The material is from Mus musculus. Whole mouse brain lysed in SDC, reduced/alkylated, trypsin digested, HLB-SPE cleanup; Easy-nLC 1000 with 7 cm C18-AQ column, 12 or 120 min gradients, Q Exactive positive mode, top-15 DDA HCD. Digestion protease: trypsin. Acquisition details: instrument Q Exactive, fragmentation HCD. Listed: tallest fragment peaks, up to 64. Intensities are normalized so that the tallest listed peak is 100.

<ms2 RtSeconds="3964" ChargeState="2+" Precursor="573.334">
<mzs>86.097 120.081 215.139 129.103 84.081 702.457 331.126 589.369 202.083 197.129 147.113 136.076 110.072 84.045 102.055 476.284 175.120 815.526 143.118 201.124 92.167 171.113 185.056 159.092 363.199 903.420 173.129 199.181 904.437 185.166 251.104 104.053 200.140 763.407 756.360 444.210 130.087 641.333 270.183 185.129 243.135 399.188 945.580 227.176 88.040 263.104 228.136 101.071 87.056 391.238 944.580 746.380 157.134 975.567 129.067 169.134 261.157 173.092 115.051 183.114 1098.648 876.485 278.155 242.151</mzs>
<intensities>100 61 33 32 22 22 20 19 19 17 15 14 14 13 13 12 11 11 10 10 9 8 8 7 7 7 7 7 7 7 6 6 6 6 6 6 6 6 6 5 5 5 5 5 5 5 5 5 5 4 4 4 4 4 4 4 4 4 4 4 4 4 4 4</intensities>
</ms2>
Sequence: SNELLLLTSR (prob. 99%)
Chemical formula: C49H88N14O17
Backbone bonds with an ion: 7 of 9
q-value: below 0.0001
Neutral mass: 1144.653 Da
Annotated peaks:
84.045 → imm. E-H2O
86.097 → imm. L/I
87.056 → imm. N
102.055 → imm. E
175.120 → y1
185.056 → b2-NH3
202.083 → b2
331.126 → b3
363.199 → y3
444.210 → b4
476.284 → y4
589.369 → y5
702.457 → y6
944.580 → y8
945.580 → y8 13C